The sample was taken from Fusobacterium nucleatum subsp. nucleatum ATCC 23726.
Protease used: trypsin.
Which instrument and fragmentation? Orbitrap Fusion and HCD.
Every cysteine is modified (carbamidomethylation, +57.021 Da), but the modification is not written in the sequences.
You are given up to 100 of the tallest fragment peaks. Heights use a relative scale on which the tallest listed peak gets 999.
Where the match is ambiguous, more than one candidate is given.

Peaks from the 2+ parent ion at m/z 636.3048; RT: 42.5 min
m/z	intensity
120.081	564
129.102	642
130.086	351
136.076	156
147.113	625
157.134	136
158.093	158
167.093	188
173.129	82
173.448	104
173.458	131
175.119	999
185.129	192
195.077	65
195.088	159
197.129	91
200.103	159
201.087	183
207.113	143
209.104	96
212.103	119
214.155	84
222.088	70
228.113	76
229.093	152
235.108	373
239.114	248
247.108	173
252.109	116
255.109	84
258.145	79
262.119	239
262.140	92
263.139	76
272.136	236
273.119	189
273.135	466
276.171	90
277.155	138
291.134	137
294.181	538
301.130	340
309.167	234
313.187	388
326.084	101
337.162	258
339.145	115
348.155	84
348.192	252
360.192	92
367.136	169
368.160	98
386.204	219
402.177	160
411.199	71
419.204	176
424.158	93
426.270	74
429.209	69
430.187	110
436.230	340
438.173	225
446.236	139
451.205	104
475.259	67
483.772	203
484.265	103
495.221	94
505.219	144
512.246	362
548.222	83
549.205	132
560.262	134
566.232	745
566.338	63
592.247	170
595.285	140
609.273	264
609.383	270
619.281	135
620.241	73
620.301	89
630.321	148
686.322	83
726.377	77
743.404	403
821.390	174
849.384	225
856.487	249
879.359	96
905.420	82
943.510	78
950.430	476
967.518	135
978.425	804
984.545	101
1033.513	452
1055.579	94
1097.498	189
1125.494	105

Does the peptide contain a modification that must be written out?
No modification to report.

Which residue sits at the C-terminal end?
Lysine (K)

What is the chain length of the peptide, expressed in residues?
It has 11 residues.

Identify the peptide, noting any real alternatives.
VGNDRGSYEFK
Certainty: almost certain

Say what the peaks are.
m/z 147.113: y1
m/z 294.181: y2
m/z 337.162: y5++
m/z 686.322: b7
m/z 849.384: b8
m/z 978.425: b9
m/z 1125.494: b10
m/z 130.086: y1-NH3
m/z 276.171: y2-H2O
m/z 277.155: y2-NH3
m/z 1097.498: y9-H2O
m/z 368.160: b4-H2O
m/z 129.102: a2
m/z 821.390: a8
m/z 950.430: a9
m/z 120.081: imm F
m/z 136.076: imm Y

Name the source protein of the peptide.
TolC family protein (HMPREF0397_1344, D5RDQ9), residues 37 to 47.

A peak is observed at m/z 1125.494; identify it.
The ion at m/z 1125.494 is b10, corresponding to the first 10 residues (VGNDRGSYEF), charge 1+.

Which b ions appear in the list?
b7, b8, b9 and b10.